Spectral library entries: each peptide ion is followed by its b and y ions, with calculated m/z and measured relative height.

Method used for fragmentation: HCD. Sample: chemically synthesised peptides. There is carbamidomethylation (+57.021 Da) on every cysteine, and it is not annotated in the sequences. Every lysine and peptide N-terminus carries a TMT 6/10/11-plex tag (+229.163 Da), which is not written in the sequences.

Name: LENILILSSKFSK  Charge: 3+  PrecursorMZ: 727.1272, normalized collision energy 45
343.2543: I = 36 b1
376.2757: I = 55 y1
463.3078: I = 22 y2
472.2969: I = 40 b2
484.3207: I = 2 y4 2+
571.3527: I = 5 y6 2+
586.3398: I = 100 b3
610.3762: I = 27 y3
627.8947: I = 5 y7 2+
684.4368: I = 4 y8 2+
699.4238: I = 65 b4
812.5079: I = 62 b5
925.5920: I = 25 b6
967.6341: I = 6 y4
1038.6760: I = 8 b7
1054.6661: I = 4 y5
1141.6981: I = 14 y6
1212.7401: I = 4 b9
1254.7822: I = 12 y7
1367.8662: I = 6 y8
1480.9503: I = 3 y9

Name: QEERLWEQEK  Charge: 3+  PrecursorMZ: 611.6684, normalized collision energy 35
358.2288: I = 37 b1
376.2757: I = 91 y1
386.7112: I = 54 b4 2+
443.2532: I = 7 b5 2+
487.2714: I = 66 b2
505.3183: I = 64 y2
536.2928: I = 12 b6 2+
600.8141: I = 52 b7 2+
609.3456: I = 42 y7 2+
633.3769: I = 100 y3
664.8434: I = 24 b8 2+
673.8669: I = 92 y8 2+
729.3647: I = 30 b9 2+
738.3882: I = 92 y9 2+
762.4195: I = 60 y4
948.4988: I = 29 y5
1061.5829: I = 12 y6
1200.6211: I = 7 b7

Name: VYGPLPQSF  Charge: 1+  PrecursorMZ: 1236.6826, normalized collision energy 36
166.0863: I = 4 y1
329.2386: I = 89 b1
478.2296: I = 33 y4
492.3019: I = 66 b2
549.3234: I = 100 b3
646.3762: I = 26 b4
759.4603: I = 43 b5
984.5716: I = 6 b7
1071.6036: I = 4 b8

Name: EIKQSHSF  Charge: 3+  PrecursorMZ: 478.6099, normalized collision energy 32
166.0863: I = 11 y1
253.1183: I = 16 y2
359.2128: I = 3 b1
390.1772: I = 3 y3
415.2810: I = 16 b3 2+
477.2092: I = 1 y4
479.3103: I = 36 b4 2+
481.7665: I = 1 y6 2+
522.8263: I = 100 b5 2+
591.3558: I = 29 b6 2+
634.8718: I = 3 b7 2+
1044.6454: I = 1 b5

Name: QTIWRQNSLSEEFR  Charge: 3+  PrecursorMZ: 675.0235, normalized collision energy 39
120.0811: I = 32 immonium F
175.1190: I = 53 y1
322.1874: I = 100 y2
358.2288: I = 24 b1
451.2299: I = 18 y3
457.7741: I = 10 b5 2+
459.2765: I = 41 b2
521.8034: I = 3 b6 2+
572.3605: I = 42 b3
578.8249: I = 9 b7 2+
580.2725: I = 7 y4
622.3409: I = 20 b8 2+
667.3046: I = 25 y5
678.8829: I = 12 b9 2+
722.3989: I = 15 b10 2+
726.3549: I = 3 y11 2+
758.4398: I = 14 b4
780.3887: I = 11 y6
782.8970: I = 2 y12 2+
786.9202: I = 29 b11 2+
833.4208: I = 9 y13 2+
851.4415: I = 27 b12 2+
867.4207: I = 12 y7
924.9757: I = 9 b13 2+
981.4636: I = 12 y8
1109.5222: I = 10 y9

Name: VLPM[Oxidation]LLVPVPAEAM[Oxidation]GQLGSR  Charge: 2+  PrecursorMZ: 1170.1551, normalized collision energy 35
175.1190: I = 4 y1
262.1510: I = 1 y2
319.1725: I = 3 y3
329.2386: I = 75 b1
432.2565: I = 1 y4
442.3227: I = 100 b2
539.3754: I = 3 b3
566.7744: I = 1 y11 2+
617.3365: I = 5 y6
686.4108: I = 6 b4
799.4949: I = 10 b5
835.4091: I = 4 y8
912.5790: I = 20 b6
1011.6474: I = 23 b7
1132.5415: I = 9 y11
1207.7686: I = 5 b9
1328.6627: I = 40 y13
1427.7311: I = 10 y14
1504.9010: I = 1 b12
1540.8152: I = 5 y15
1653.8993: I = 2 y16
1897.9874: I = 5 y18